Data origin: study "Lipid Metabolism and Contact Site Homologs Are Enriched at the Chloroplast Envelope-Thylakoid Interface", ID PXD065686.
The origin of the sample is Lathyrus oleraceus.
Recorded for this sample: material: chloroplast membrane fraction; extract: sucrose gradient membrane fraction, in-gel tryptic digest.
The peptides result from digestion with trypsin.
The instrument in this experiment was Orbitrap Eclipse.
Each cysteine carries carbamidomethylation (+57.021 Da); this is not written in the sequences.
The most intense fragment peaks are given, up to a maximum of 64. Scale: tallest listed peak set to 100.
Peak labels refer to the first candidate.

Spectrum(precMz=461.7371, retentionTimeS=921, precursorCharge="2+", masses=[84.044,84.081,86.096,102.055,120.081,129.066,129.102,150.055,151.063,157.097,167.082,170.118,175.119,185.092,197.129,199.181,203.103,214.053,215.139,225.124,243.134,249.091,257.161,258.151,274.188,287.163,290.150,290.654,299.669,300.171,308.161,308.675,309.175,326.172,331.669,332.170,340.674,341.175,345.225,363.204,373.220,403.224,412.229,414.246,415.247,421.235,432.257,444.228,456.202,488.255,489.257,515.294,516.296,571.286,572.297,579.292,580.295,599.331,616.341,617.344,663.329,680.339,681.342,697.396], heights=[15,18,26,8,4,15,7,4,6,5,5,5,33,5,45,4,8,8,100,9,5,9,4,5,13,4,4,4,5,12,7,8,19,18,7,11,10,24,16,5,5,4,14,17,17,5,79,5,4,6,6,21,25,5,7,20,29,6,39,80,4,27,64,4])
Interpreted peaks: y1 +R = 175.119 | y2 +V = 274.188 | y3 +A = 345.225 | y4 +S = 432.257 | y5 +M(ox) = 579.292 | y5²⁺ = 290.150 | y6 +T = 680.339 | y6²⁺ = 340.674 | b2 +EI = 243.134 | y2-NH3 = 257.161 | y4-H2O = 414.246 | y5-CH4SO = 515.294 | y5-CH4SO²⁺ = 258.151 | y6-CH4SO = 616.341 | y6-CH4SO²⁺ = 308.675 | y6-H2O²⁺ = 331.669 | b2-H2O = 225.124 | b3-H2O = 326.172 | a1 = 102.055 | a2 = 215.139 | imm E-H2O = 84.044 | imm L/I = 86.096
Proposed peptide: EITM(ox)SAVR
Probability correct: 0.99
Chemical formula: C37H67N11O14S | Monoisotopic mass: 921.4590 Da | Explained intensity: 48% | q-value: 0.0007 | Residues whose order the peaks leave open: E1-I2